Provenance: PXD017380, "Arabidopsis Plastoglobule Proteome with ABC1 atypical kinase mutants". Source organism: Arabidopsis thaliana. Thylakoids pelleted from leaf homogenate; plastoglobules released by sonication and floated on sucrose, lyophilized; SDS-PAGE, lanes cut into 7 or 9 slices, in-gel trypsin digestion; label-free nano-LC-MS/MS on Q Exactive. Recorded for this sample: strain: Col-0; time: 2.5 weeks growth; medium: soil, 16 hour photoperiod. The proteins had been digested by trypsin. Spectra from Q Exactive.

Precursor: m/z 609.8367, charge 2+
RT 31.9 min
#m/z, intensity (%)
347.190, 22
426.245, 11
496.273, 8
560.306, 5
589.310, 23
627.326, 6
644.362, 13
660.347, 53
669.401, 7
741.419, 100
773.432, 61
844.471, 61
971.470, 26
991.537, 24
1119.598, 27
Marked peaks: y4 = 426.25; y5 +Y = 589.31; y6 +A = 660.35; y7 +L = 773.43; y8 +A = 844.47; y9 +F = 991.54; y9++ = 496.27; y11 +GA = 1119.60; y11++ = 560.31
Interpretation: VGAFALAYAAHK [secure, 99%]
Precursor mass error: +2.6 ppm; Cleavages seen: 7 of 11; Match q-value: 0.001